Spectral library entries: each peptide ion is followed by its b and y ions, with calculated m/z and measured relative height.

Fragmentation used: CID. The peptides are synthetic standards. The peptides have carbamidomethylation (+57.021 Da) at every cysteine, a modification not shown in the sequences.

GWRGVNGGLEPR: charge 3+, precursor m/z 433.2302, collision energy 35
136.589 2 y2^2
175.119 5 y1
200.608 1 b3^2
201.111 4 y3^2
229.119 2 b4^2
244.108 6 b2
257.653 7 y4^2
272.172 56 y2
278.653 3 b5^2
286.164 6 y5^2
314.674 8 y6^2
335.675 6 b6^2
364.185 5 b7^2
371.696 100 y7^2
392.696 7 b8^2
400.209 4 b3
401.214 77 y3
421.230 15 y8^2
449.238 12 b9^2
449.741 12 y9^2
457.231 2 b4
514.298 41 y4
527.791 16 y10^2
556.299 25 b5
562.286 4 b11^2
571.320 16 y5
620.831 10 y11^2
628.341 16 y6
670.342 6 b6
727.363 3 b7
742.384 3 y7
784.385 5 b8
841.453 1 y8
897.469 1 b9
898.474 1 y9
1054.575 1 y10

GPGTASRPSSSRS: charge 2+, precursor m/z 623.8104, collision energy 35
212.103 4 b3
262.151 2 y2
310.654 1 y6^2
313.151 5 b4
314.164 2 b7^2
349.183 6 y3
384.188 4 b5
388.704 3 y7^2
406.206 1 b9^2
432.220 3 y8^2
436.215 7 y4
449.723 2 b10^2
467.739 7 y9^2
471.220 2 b6
493.239 1 b11^2
518.263 8 y10^2
523.247 6 y5
546.773 24 y11^2
571.289 100 b12^2
595.300 7 y12^2
620.300 1 y6
627.321 6 b7
724.374 1 b8
776.401 2 y7
811.406 4 b9
863.433 2 y8
898.438 4 b10
934.470 1 y9
985.470 9 b11
1035.518 1 y10
1092.539 1 y11

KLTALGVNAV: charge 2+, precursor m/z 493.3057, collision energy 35
189.123 15 y2
242.186 5 b2
264.181 1 b5^2
292.692 1 b6^2
303.166 36 y3
342.226 17 b7^2
343.234 13 b3
399.248 14 b8^2
402.235 6 y4
414.271 22 b4
434.766 100 b9^2
459.256 48 y5
527.355 83 b5
572.340 13 y6
584.377 9 b6
643.377 12 y7
683.445 72 b7
744.425 7 y8
797.488 37 b8
857.509 1 y9
868.525 33 b9

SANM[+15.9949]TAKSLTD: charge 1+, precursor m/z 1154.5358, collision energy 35
420.155 5 b4
563.304 57 y5
592.240 31 b6
634.341 16 y6
720.334 39 b7
735.388 9 y7
807.367 51 b8
882.424 24 y8
920.451 89 b9
996.467 17 y9
1021.498 100 b10
1067.504 3 y10

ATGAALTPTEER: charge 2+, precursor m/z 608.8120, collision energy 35
173.092 1 b2
175.119 1 y1
230.114 2 b3
301.151 8 b4
304.162 3 y2
366.680 1 y6^2
372.188 13 b5
423.222 1 y7^2
433.204 1 y3
485.272 30 b6
494.259 1 y9^2
522.770 8 y10^2
534.252 1 y4
573.293 2 y11^2
586.320 23 b7
631.305 82 y5
683.372 1 b8
732.352 100 y6
784.420 1 b9
845.436 48 y7
913.463 2 b10
916.473 25 y8
987.511 2 y9
1042.505 1 b11
1044.532 5 y10
1145.580 1 y11

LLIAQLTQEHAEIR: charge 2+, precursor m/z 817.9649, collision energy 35
288.203 27 y2
340.259 9 b3
411.297 8 b4
417.246 16 y3
441.725 1 y7^2
488.283 31 y4
492.249 1 y8^2
539.355 17 b5
574.327 1 b10^2
612.820 7 y10^2
625.342 54 y5
648.339 39 y11^2
652.439 14 b6
674.367 5 b12^2
704.881 22 y12^2
753.487 11 b7
754.384 51 y6
761.423 9 y13^2
881.545 7 b8
882.443 37 y7
983.490 100 y8
1010.588 10 b9
1096.575 47 y9
1147.647 22 b10
1218.684 17 b11
1224.633 30 y10
1295.670 20 y11
1347.727 28 b12
1408.754 4 y12
1460.811 19 b13

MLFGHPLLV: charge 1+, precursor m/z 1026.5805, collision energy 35
344.254 1 y3
392.200 1 b3
441.307 9 y4
449.222 1 b4
578.366 1 y5
586.281 74 b5
635.388 5 y6
683.333 6 b6
782.456 11 y7
796.417 35 b7
895.540 2 y8
909.502 100 b8

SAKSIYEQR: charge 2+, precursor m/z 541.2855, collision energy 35
159.076 1 b2
175.119 2 y1
244.147 1 b5^2
287.171 10 b3
298.145 1 y4^2
303.178 33 y2
354.687 1 y5^2
374.203 13 b4
398.203 1 y6^2
432.220 10 y3
454.230 3 b8^2
462.251 85 y7^2
487.287 14 b5
497.769 7 y8^2
595.283 47 y4
650.351 5 b6
708.367 36 y5
779.393 14 b7
795.400 100 y6
907.452 2 b8
923.495 5 y7

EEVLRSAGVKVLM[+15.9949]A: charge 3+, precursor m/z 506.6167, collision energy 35
237.090 8 y2
259.092 1 b2
289.173 1 y5^2
314.177 1 b5^2
338.707 2 y6^2
350.174 3 y3
358.161 1 b3
367.217 10 y7^2
393.211 3 b7^2
402.736 2 y8^2
446.252 2 y9^2
449.243 6 y4
471.245 100 b4
471.256 100 b9^2
524.303 21 y10^2
577.338 14 y5
580.845 17 y11^2
584.838 1 b11^2
627.346 1 b5
630.379 19 y12^2
641.380 4 b12^2
676.406 3 y6
694.900 1 y13^2
714.378 3 b6
714.898 11 b13^2
733.428 33 y7
785.415 1 b7
804.465 1 y8
842.437 1 b8
891.497 1 y9
941.505 1 b9
1069.600 1 b10

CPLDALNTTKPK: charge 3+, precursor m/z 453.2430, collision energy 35
122.586 1 y2^2
147.113 2 y1
237.158 2 y4^2
244.166 21 y2
258.091 5 b2
287.682 14 y5^2
344.703 47 y6^2
371.175 10 b3
372.261 15 y3
401.245 21 y7^2
436.764 50 y8^2
473.308 42 y4
486.202 23 b4
494.277 47 y9^2
550.819 42 y10^2
557.239 100 b5
574.356 58 y5
599.346 21 y11^2
606.308 14 b11^2
670.323 68 b6
688.399 47 y6
784.366 16 b7
801.483 1 y7
872.520 1 y8
885.413 1 b8
986.461 1 b9
987.547 1 y9
1100.631 1 y10
1114.556 1 b10

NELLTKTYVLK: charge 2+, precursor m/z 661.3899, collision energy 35
244.093 24 b2
260.197 10 y2
312.192 1 y5^2
357.177 68 b3
359.265 5 y3
376.239 1 y6^2
426.763 2 y7^2
470.261 13 b4
482.261 4 b8^2
483.305 6 y8^2
522.329 10 y4
531.795 3 b9^2
539.847 67 y9^2
571.309 8 b5
588.337 1 b10^2
604.368 13 y10^2
623.376 32 y5
699.404 3 b6
751.471 28 y6
800.451 5 b7
852.519 100 y7
963.515 4 b8
965.603 68 y8
1062.583 20 b9
1078.687 24 y9
1175.667 15 b10

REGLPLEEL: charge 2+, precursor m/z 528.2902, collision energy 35
261.145 10 y2
277.158 2 b5^2
286.151 1 b2
343.172 1 b3
390.187 8 y3
398.222 16 b7^2
456.257 61 b4
462.743 100 b8^2
503.271 2 y4
553.309 1 b5
600.324 49 y5
666.393 21 b6
713.408 1 y6
770.429 1 y7
795.436 49 b7
899.472 1 y8
924.479 29 b8

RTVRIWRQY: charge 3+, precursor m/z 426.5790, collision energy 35
179.116 1 b3^2
182.081 41 y1
257.166 40 b4^2
258.156 5 b2
310.140 11 y2
357.224 100 b3
383.206 13 y5^2
406.748 82 b6^2
461.256 2 y6^2
466.241 16 y3
484.799 24 b7^2
510.791 16 y7^2
513.326 2 b4
561.314 40 y8^2
626.410 2 b5
652.320 25 y4
765.404 14 y5
812.489 1 b6
1020.574 1 y7